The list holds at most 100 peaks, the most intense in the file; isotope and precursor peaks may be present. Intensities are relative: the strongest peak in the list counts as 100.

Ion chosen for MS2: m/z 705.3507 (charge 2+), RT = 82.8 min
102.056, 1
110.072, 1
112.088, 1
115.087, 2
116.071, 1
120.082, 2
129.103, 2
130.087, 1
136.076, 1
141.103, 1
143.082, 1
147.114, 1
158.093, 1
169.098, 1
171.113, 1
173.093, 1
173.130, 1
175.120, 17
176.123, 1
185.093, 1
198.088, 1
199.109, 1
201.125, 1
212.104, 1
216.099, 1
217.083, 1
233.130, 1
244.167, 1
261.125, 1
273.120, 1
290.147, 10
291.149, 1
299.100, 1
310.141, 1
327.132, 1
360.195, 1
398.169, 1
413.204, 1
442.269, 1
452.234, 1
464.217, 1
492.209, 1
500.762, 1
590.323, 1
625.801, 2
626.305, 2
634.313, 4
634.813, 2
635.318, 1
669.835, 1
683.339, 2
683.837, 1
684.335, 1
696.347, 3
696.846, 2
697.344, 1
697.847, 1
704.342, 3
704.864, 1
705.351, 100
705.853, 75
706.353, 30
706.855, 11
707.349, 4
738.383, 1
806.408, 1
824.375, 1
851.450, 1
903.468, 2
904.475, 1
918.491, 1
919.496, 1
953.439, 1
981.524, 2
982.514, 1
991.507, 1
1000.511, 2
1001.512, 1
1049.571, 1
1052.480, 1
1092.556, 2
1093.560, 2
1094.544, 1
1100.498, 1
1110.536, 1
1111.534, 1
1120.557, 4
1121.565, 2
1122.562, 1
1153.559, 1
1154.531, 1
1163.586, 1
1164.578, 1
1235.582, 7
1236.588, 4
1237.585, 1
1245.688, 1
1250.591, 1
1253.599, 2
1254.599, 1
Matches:
#1 AAPTEVSSILEDR, carrying a sodium ion in place of a proton (+21.982 Da) at an undetermined site, probability 0.90
Protein: ATP synthase subunit alpha (ATP1, A0A1D8PDC4)
Protein positions: 41-53
Species: Candida albicans
Observed mass: 1408.687 Da
Fragment assignments:
102.06	immonium E
112.09	immonium R-NH3
115.09	a(2)
141.10	internal AP-CO
143.08	b(2)
158.09	y(1)-NH3
169.10	internal AP
171.11	internal PT-CO
173.13	internal SI-CO
175.12	y(1)
176.12	y(1) M+1
199.11	internal PT
201.13	internal SI
273.12	y(2)-NH3
290.15	y(2)
291.15	y(2) M+1
464.22	a(5)
492.21	b(5)
625.80	y(11)-NH3++
626.31	y(11)-NH3++ M+1
634.31	y(11)++
634.81	y(11)++ M+1
635.32	y(11)++ M+2
669.84	y(12)++
696.35	precursor-H2O++
696.85	precursor-H2O++ M+1
697.34	precursor-H2O++ M+2
697.85	precursor-H2O++ M+3
705.35	precursor++
705.85	precursor++ M+1
706.35	precursor++ M+2
706.86	precursor++ M+3
918.49	y(8)
919.50	y(8) M+1
991.51	b(10)
1092.56	a(11)
1093.56	a(11) M+1
1120.56	b(11)
1121.57	b(11) M+1
1122.56	b(11) M+2
1235.58	b(12)
1236.59	b(12) M+1
1237.59	b(12) M+2
1250.59	y(11)-NH3

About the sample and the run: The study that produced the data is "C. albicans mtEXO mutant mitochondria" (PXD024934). The sample was sourced from Candida albicans. Conditions of this sample: material: isolated mitochondria; extract: FASP trypsin digest. The proteins had been digested by trypsin. Data were collected with HCD fragmentation on LTQ Orbitrap Elite.